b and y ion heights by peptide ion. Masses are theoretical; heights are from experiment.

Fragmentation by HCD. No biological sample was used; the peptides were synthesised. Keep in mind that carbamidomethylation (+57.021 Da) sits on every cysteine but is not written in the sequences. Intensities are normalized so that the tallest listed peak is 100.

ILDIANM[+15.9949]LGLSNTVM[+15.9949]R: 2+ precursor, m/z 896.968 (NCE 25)
• {175.119, 12%} <y1>
• {227.175, 12%} <b2>
• {322.154, 21%} <y2>
• {342.202, 70%} <b3>
• {421.223, 12%} <y3>
• {455.286, 16%} <b4>
• {522.270, 14%} <y4>
• {526.324, 18%} <b5>
• {577.289, 2%} <y10^2+>
• {634.310, 8%} <y11^2+>
• {636.313, 23%} <y5>
• {640.366, 8%} <b6>
• {669.829, 8%} <y12^2+>
• {723.345, 71%} <y6>
• {726.371, 18%} <y13^2+>
• {783.884, 14%} <y14^2+>
• {787.402, 25%} <b7>
• {836.429, 21%} <y7>
• {840.426, 6%} <y15^2+>
• {893.451, 100%} <y8>
• {900.486, 19%} <b8>
• {957.507, 11%} <b9>
• {1006.535, 47%} <y9>
• {1070.591, 11%} <b10>
• {1153.570, 18%} <y10>
• {1157.623, 3%} <b11>
• {1267.613, 45%} <y11>
• {1271.666, 2%} <b12>
• {1338.650, 44%} <y12>
• {1372.714, 2%} <b13>
• {1451.734, 3%} <y13>
• {1471.782, 1%} <b14>
• {1566.761, 7%} <y14>
• {1618.818, 1%} <b15>
• {1679.845, 1%} <y15>

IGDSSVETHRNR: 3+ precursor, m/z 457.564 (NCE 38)
• {171.113, 12%} <b2>
• {175.119, 35%} <y1>
• {289.162, 10%} <y2>
• {342.188, 26%} <y5^2+>
• {499.760, 11%} <y8^2+>
• {543.276, 85%} <y9^2+>
• {600.789, 20%} <y10^2+>
• {629.300, 100%} <y11^2+>
• {812.412, 7%} <y6>

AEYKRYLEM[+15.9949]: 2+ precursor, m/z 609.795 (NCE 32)
• {166.053, 81%} <y1>
• {201.087, 73%} <b2>
• {295.096, 20%} <y2>
• {364.150, 5%} <b3>
• {406.208, 4%} <b6^2+>
• {408.180, 5%} <y3>
• {428.223, 11%} <y6^2+>
• {462.751, 12%} <b7^2+>
• {492.245, 5%} <b4>
• {509.755, 100%} <y7^2+>
• {527.272, 38%} <b8^2+>
• {571.243, 4%} <y4>
• {574.276, 21%} <y8^2+>
• {648.346, 22%} <b5>
• {727.344, 43%} <y5>
• {811.410, 19%} <b6>
• {855.439, 44%} <y6>
• {924.494, 47%} <b7>
• {1018.503, 64%} <y7>
• {1053.536, 57%} <b8>
• {1147.545, 2%} <y8>

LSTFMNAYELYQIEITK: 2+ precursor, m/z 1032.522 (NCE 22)
• {147.113, 8%} <y1>
• {248.160, 44%} <y2>
• {361.245, 37%} <y3>
• {449.239, 8%} <b4>
• {490.287, 54%} <y4>
• {580.280, 24%} <b5>
• {603.371, 24%} <y5>
• {694.323, 9%} <b6>
• {731.430, 43%} <y6>
• {765.360, 38%} <b7>
• {881.940, 8%} <y14^2+>
• {894.493, 66%} <y7>
• {928.423, 24%} <b8>
• {932.464, 30%} <y15^2+>
• {1007.577, 66%} <y8>
• {1057.466, 19%} <b9>
• {1136.620, 100%} <y9>
• {1170.550, 28%} <b10>
• {1299.683, 100%} <y10>
• {1333.613, 13%} <b11>
• {1370.720, 39%} <y11>
• {1484.763, 46%} <y12>
• {1615.804, 21%} <y13>

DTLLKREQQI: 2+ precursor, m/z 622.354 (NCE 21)
• {217.082, 9%} <b2>
• {260.160, 9%} <y2>
• {330.166, 22%} <b3>
• {388.219, 6%} <y3>
• {443.250, 14%} <b4>
• {457.775, 14%} <y7^2+>
• {492.777, 10%} <b8^2+>
• {514.317, 28%} <y8^2+>
• {517.262, 5%} <y4>
• {556.807, 62%} <b9^2+>
• {564.840, 100%} <y9^2+>
• {673.363, 25%} <y5>
• {727.446, 4%} <b6>
• {801.458, 28%} <y6>
• {856.489, 12%} <b7>
• {914.542, 17%} <y7>
• {984.547, 16%} <b8>
• {1027.626, 6%} <y8>

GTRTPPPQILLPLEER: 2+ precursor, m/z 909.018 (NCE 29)
• {175.119, 57%} <y1>
• {304.162, 57%} <y2>
• {315.178, 43%} <b3>
• {416.225, 59%} <b4>
• {474.767, 15%} <b9^2+>
• {643.341, 27%} <y5>
• {652.882, 20%} <y11^2+>
• {701.409, 68%} <y12^2+>
• {756.425, 12%} <y6>
• {1174.694, 36%} <b11>
• {1304.757, 18%} <y11>
• {1401.810, 100%} <y12>
• {1502.858, 32%} <y13>
• {1513.874, 36%} <b14>
• {1642.916, 30%} <b15>

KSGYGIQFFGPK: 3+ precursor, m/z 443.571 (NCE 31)
• {137.081, 1%} <b3^2+>
• {147.113, 9%} <y1>
• {216.134, 3%} <b2>
• {224.631, 3%} <y4^2+>
• {244.166, 36%} <y2>
• {247.124, 1%} <b5^2+>
• {273.156, 6%} <b3>
• {298.166, 2%} <y5^2+>
• {301.187, 77%} <y3>
• {303.666, 2%} <b6^2+>
• {362.195, 3%} <y6^2+>
• {367.695, 1%} <b7^2+>
• {418.737, 1%} <y7^2+>
• {436.219, 8%} <b4>
• {448.255, 50%} <y4>
• {493.241, 100%} <b5>
• {595.324, 85%} <y5>
• {606.325, 40%} <b6>
• {723.382, 58%} <y6>
• {734.383, 7%} <b7>
• {836.466, 2%} <y7>
• {881.452, 2%} <b8>
• {893.488, 1%} <y8>